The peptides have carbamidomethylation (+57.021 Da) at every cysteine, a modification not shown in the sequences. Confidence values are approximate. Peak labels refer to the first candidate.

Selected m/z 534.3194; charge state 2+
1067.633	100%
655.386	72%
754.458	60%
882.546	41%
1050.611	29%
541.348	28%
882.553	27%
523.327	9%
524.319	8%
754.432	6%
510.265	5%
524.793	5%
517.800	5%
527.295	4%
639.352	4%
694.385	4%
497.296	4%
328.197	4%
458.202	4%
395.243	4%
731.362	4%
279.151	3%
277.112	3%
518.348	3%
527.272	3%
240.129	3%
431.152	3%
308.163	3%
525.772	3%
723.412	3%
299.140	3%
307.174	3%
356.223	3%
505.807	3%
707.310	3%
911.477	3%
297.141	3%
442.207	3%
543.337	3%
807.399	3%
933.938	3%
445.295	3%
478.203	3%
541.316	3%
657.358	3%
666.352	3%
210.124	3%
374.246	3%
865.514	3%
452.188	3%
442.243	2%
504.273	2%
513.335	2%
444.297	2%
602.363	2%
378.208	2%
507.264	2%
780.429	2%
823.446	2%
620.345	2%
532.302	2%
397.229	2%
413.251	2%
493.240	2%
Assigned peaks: 444.30 (y4); 541.35 (y5 +P); 655.39 (y6 +N); 328.20 (y6^2); 754.46 (y7 +V); 882.55 (y8 +K); 505.81 (y9^2 +Q); 413.25 (b4); 527.30 (b5 +N); 723.41 (b7 +PV); 780.43 (b8 +G); 524.32 (y5-NH3); 865.51 (y8-NH3); 497.30 (y9-NH3^2); 395.24 (b4-H2O); 510.27 (b5-NH3); 1067.63 (precursor)
Assignment: GQKVNPVGLR
Match probability: 99%
Molecular formula: C46H82N16O13
Calculated mass: 1066.6247 Da
Error: -0.4 ppm
Explained intensity: 61%
Backbone bonds with an ion: 8 of 9
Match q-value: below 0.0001
Species: Caulobacter vibrioides
Precursor neutral mass: 1066.624 Da
Order taken from the database: L9-R10

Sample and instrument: The sample comes from Caulobacter vibrioides NA1000. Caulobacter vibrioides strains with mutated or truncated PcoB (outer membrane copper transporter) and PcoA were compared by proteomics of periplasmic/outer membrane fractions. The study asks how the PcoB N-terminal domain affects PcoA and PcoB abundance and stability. The sample: strain: NA1000; medium: PYE. Enzyme used for proteolysis: trypsin. Data were collected on timsTOF Pro.